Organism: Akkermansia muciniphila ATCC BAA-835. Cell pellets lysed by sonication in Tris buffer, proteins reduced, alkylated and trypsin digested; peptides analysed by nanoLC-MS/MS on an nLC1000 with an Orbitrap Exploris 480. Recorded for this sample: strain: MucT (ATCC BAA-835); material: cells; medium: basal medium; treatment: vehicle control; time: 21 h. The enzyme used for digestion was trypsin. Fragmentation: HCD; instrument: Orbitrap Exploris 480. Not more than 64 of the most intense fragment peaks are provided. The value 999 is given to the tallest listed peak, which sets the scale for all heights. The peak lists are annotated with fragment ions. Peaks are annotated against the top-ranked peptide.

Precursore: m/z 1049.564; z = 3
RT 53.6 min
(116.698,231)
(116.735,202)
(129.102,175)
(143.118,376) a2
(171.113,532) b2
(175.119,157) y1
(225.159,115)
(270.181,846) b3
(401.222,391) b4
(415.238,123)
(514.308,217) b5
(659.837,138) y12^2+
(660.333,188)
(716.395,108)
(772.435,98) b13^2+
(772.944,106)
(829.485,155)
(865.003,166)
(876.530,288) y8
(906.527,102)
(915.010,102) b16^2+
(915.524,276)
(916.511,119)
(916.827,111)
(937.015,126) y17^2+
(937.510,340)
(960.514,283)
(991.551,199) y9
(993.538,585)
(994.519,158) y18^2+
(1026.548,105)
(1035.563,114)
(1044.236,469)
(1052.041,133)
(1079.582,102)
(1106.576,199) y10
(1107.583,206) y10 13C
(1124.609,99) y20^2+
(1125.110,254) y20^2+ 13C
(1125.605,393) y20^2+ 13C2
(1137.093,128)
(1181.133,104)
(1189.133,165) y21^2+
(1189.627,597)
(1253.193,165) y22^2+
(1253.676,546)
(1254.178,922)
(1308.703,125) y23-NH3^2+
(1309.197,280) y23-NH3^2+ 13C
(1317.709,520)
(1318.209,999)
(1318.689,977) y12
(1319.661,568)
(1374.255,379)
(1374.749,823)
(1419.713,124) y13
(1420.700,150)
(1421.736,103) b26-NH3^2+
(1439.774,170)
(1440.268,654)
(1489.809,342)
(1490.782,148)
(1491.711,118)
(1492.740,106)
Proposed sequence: AVVMLQKEFIDRILATPDDDAFGLLSLR
Estimated confidence: 90%
Next best: none
Mods: none; Elemental formula: C142H232N36O42S; Calculated monoisotopic mass: 3145.6846 Da; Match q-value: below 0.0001; Order not fixed by the main ion series: A1-V2, F9-I10, R12-I13, L14-A15, P17-D18, A21-L27